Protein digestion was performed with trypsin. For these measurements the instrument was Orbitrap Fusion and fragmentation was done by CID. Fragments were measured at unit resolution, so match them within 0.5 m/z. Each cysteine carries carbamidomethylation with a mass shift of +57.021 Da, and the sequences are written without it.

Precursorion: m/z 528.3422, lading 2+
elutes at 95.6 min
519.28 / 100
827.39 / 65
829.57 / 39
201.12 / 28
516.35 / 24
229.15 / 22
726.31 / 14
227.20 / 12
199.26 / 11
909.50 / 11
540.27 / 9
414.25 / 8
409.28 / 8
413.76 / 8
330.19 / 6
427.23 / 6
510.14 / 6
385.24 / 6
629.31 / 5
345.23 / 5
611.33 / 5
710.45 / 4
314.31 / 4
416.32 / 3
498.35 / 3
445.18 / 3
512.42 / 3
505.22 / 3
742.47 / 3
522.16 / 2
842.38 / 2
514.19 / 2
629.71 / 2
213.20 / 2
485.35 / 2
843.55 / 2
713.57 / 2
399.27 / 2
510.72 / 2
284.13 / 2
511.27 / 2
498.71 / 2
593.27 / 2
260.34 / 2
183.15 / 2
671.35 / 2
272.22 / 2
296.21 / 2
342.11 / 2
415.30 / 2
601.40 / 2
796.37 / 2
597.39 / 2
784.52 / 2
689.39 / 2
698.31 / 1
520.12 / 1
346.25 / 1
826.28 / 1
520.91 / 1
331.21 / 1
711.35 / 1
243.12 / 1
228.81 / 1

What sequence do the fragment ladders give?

For the precursor at m/z 528.3422 in charge state 2+, the neutral mass is 1054.670 Da.

Here is the y series, read from the C-terminus and starting from water plus a proton (19.018):
y? 516.35: +497.33 = an unread stretch
y? 629.31: +112.96 = L/I
y? 742.47: +113.16 = L/I
y? 829.57: +87.10 = S
From the end of the y ladder to the whole peptide (MH+): 226.11 = a gap that may be E + P, or L/I + L/I (this step gives no order)

b ions read from the N-terminal end; the starting point is a proton (1.007):
b2 227.20: +226.19 = a gap that may be E + P, or L/I + L/I (this step gives no order)
b4 427.23: +200.03 = a gap that may be A + E, or L/I + S, or T + V (this step gives no order)
b5 540.27: +113.04 = L/I
b? 909.50: +369.23 = an unread stretch
Beyond the last b ion, up to the whole peptide (MH+, less water): 128.17 = K/Q

Together the steps give <gap 226.19>SLL<gap 369.23>(K/Q), with each open stretch written as its mass. L stands for leucine or isoleucine, which have the same mass.

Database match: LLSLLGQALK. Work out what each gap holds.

LL weighs 226.168, for the gap of 226.19.
GQAL weighs 369.201, for the gap of 369.23.
Total: 1054.675 Da calculated, 1054.670 Da from the precursor.

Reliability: 99%
What each peak is:
parent-H2O^2+: 519.28
y8: 829.57
y5: 516.35
b2: 227.20
a2: 199.26
b9: 909.50
b5: 540.27
b4-H2O: 409.28
b4: 427.23
y6: 629.31
y6-H2O: 611.33
y5-H2O: 498.35
a5: 512.42
y7: 742.47
a4: 399.27